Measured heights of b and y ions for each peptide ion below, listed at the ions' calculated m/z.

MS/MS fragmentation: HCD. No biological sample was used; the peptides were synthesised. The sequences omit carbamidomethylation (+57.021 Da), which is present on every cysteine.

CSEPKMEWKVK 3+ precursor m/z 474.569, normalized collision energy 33
147.1128/61% = y_1
246.1812/39% = y_2
248.0699/23% = b_2
280.6814/12% = y_4^2
301.6338/2% = b_5^2
367.1540/1% = b_6^2
374.2762/25% = y_3
377.1125/18% = b_3
410.7229/6% = y_6^2
431.6753/2% = b_7^2
474.7704/17% = y_7^2
523.2968/100% = y_8^2
560.3555/40% = y_4
587.8181/3% = y_9^2
602.2603/4% = b_5
631.3341/26% = y_10^2
638.2966/5% = b_10^2
689.3981/34% = y_5
733.3008/2% = b_6
820.4386/41% = y_6
862.3433/3% = b_7
948.5335/9% = y_7
1045.5863/8% = y_8
1048.4226/3% = b_8

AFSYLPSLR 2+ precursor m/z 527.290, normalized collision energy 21
175.1190/1% = y_1
219.1128/61% = b_2
293.1896/2% = y_5^2
306.1448/20% = b_3
375.2350/2% = y_3
418.2372/10% = y_7^2
469.2082/7% = b_4
472.2878/100% = y_4
491.7715/8% = y_8^2
582.2922/12% = b_5
585.3719/28% = y_5
748.4352/19% = y_6
835.4672/70% = y_7

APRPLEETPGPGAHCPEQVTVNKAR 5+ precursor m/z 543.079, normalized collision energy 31
175.1190/10% = y_1
246.1561/5% = y_2
325.1983/10% = b_3
332.6925/10% = b_6^2
344.7086/10% = y_6^2
374.2510/5% = y_3
397.2138/20% = b_7^2
447.7376/20% = b_8^2
488.2939/30% = y_4
535.3351/25% = b_5
555.2826/45% = y_15^3
571.3198/35% = y_10^2
574.2898/40% = y_16^3
587.3624/25% = y_5
606.6407/100% = y_17^3
640.3232/10% = y_18^3
651.3351/20% = y_11^2
664.3777/45% = b_6
688.4100/55% = y_6
719.8646/10% = y_12^2
787.4785/20% = y_7
793.4203/60% = b_7
832.4203/15% = y_15^2
860.9310/20% = y_16^2
894.4680/25% = b_8
909.4574/5% = y_17^2
915.5370/10% = y_8
1141.6324/10% = y_10

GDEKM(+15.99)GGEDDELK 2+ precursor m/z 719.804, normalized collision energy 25
147.1128/10% = y_1
260.1969/15% = y_2
389.2395/8% = y_3
430.1932/7% = b_4
504.2664/4% = y_4
569.2582/15% = y_10^2
577.2286/8% = b_5
619.2933/4% = y_5
633.7795/100% = y_11^2
805.3574/3% = y_7
862.3788/18% = y_8
935.3411/7% = b_9
1009.4142/22% = y_9
1050.3680/7% = b_10
1179.4106/11% = b_11
1292.4948/4% = b_12

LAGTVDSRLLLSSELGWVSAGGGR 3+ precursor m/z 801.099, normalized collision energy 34
175.1190/25% = y_1
185.1284/22% = b_2
242.1499/14% = b_3
289.1619/6% = y_3
346.1833/18% = y_4
417.2205/18% = y_5
504.2525/84% = y_6
603.3209/64% = y_7
721.8961/4% = b_14^2
789.4002/36% = y_8
800.4261/34% = b_8
846.4217/100% = y_9
879.4865/5% = y_17^2
913.5101/16% = b_9
923.0025/20% = y_18^2
959.5057/29% = y_10
980.5160/16% = y_19^2
1026.5942/21% = b_10
1030.0502/7% = y_20^2
1080.5740/6% = y_21^2
1088.5483/7% = y_11
1109.0847/28% = y_22^2
1139.6783/11% = b_11
1144.6033/12% = y_23^2
1175.5803/7% = y_12
1262.6124/11% = y_13
1313.7423/4% = b_13
1375.6964/6% = y_14
1442.7849/15% = b_14
1612.8905/13% = b_16

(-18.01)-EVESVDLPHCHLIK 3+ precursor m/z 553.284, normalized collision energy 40
147.1128/57% = y_1
187.1441/1% = y_3^2
211.1077/53% = b_2
260.1969/35% = y_2
340.1503/14% = b_3
373.2809/10% = y_3
404.2184/41% = y_6^2
427.1823/7% = b_4
452.7447/100% = y_7^2
509.2867/12% = y_8^2
510.3398/23% = y_4
526.2507/3% = b_5
566.8002/15% = y_9^2
616.3344/4% = y_10^2
659.8505/4% = y_11^2
670.3705/40% = y_5
807.4294/30% = y_6
904.4822/81% = y_7
1017.5662/5% = y_8
1132.5931/10% = y_9